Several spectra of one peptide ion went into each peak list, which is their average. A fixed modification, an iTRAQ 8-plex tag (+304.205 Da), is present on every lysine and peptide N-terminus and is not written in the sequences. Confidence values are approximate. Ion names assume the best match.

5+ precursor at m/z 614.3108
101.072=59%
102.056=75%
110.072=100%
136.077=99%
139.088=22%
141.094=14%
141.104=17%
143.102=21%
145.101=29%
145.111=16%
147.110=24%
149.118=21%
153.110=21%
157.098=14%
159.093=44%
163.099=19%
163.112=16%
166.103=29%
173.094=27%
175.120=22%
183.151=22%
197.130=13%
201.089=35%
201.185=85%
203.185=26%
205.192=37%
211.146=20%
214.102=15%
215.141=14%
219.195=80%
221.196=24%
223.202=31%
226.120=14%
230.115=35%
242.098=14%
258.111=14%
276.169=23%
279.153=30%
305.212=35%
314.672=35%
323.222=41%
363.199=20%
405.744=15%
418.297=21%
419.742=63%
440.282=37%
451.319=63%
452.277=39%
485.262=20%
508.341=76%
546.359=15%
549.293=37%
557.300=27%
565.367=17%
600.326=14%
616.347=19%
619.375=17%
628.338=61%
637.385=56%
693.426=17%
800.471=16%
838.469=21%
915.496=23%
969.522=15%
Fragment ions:
101.072,immonium Q
102.056,immonium E
110.072,immonium H
136.077,immonium Y
279.153,b2 2+
305.212,whole tag
314.672,b3 2+
363.199,b4 2+
419.742,b5 2+
451.319,y1
485.262,b6 2+
508.341,y2
549.293,b7 2+
557.300,b2
619.375,y3-H2O
628.338,b3
637.385,y3
838.469,b5
969.522,b6
Peptide matches:
  DHAPLMQEINQTGGYNDEIEGK [0.90]
Modifications: only the fixed ones
Elemental formula: C117[13C]14H207N35[15N]2O45S
Monoisotopic mass: 3066.5178 Da
Share of listed intensity explained: 44%
Protein: ATP synthase subunit alpha (atpA, P0ABB0)
Species: Escherichia coli
Stretches of unproven order: D1-H2, E8-I19

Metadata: The sample was sourced from Escherichia coli. These are HCD spectra.